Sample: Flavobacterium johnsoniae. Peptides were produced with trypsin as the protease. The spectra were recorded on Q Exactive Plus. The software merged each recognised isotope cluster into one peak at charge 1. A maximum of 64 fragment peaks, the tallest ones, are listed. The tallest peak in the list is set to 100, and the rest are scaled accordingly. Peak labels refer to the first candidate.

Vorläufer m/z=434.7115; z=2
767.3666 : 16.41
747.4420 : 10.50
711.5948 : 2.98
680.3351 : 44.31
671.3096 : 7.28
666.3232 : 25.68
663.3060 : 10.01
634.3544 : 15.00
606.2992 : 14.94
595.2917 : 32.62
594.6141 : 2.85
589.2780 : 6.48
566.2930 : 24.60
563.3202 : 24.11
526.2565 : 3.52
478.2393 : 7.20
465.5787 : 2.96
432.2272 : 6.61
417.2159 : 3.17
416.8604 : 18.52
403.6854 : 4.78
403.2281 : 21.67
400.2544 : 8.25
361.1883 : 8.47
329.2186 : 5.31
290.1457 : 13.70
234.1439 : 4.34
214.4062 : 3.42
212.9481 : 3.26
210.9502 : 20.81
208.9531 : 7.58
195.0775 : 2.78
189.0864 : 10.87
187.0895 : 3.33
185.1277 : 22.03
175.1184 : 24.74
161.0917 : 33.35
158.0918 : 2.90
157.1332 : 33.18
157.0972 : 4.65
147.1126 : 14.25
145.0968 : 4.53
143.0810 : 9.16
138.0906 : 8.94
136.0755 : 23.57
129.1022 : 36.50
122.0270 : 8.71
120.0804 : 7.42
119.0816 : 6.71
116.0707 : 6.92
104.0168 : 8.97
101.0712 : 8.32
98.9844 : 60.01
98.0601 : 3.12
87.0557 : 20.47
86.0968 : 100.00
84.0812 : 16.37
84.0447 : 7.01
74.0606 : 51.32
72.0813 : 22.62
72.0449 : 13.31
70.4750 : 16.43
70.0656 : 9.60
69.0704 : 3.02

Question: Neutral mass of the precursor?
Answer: The neutral mass is 867.408 Da, from (m/z − 1.00728) × 2.

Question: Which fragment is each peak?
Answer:
mz,ion
175.1184,y1 +R
290.1457,y2 +D
403.2281,y3 +I
566.2930,y4 +Y
680.3351,y5 +N
767.3666,y6 +S
189.0864,b2 +TS
158.0918,y1-NH3
663.3060,y5-NH3
74.0606,a1
161.0917,a2
86.0968,immonium L/I
87.0557,immonium N
136.0755,immonium Y

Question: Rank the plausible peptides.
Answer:
- TSNYIDR | 99%